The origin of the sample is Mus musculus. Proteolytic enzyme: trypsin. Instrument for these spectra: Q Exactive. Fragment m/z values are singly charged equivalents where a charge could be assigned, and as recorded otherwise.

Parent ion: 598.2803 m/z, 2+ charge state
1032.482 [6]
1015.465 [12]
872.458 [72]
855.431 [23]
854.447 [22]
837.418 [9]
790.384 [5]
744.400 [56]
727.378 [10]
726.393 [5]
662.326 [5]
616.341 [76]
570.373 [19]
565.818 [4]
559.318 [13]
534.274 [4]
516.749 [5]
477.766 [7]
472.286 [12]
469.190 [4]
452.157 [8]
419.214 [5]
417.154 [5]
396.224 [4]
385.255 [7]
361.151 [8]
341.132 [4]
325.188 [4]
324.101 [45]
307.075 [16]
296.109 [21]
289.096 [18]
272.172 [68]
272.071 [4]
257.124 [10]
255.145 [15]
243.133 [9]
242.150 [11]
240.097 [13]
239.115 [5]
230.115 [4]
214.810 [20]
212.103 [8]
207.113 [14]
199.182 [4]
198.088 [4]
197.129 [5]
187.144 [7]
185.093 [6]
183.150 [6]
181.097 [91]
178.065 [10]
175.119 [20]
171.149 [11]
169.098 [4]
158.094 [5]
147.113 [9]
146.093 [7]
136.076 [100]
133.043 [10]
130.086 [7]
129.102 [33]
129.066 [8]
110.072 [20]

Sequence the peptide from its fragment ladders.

The precursor at m/z 598.2803 with charge 2+ has a neutral mass of 1194.546 Da.

y series read C-terminus first; origin at water plus a proton (19.018):
y1 175.119: +156.101 = R
y2 272.172: +97.053 = P
y3 385.255: +113.083 = L/I
y4 472.286: +87.031 = S
y5 559.318: +87.032 = S
y6 616.341: +57.023 = G
y7 744.400: +128.059 = Q
y8 872.458: +128.058 = Q
y9 1032.482: +160.024 = C(+57.02)
From the last y ion to the intact peptide (MH+): 163.07 = Y

b-ion ladder, read starting at the N-terminus, from a single proton (1.007):
b2 324.101: +323.094 = a gap that could be C(+57.02) + Y
b3 452.157: +128.056 = Q

The matched peptide reads YC(cam)QQGSSIPR and has a calculated mass of 1194.545 Da. The steps do not tell L from I, so the letters chosen there are not shown by the ladders.

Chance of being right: 0.99
Annotated peaks: 133.043 -> immonium C(cam), 136.076 -> immonium Y, 158.094 -> y1-NH3, 175.119 -> y1, 255.145 -> y2-NH3, 257.124 -> int(QQ), 272.172 -> y2, 289.096 -> int(C(cam)Q), 296.109 -> a2, 324.101 -> b2, 385.255 -> y3, 417.154 -> int(C(cam)QQ), 452.157 -> b3, 472.286 -> y4, 516.749 -> y9^2+, 559.318 -> y5, 616.341 -> y6, 726.393 -> y7-H2O, 727.378 -> y7-NH3, 744.400 -> y7, 854.447 -> y8-H2O, 855.431 -> y8-NH3, 872.458 -> y8, 1015.465 -> y9-NH3, 1032.482 -> y9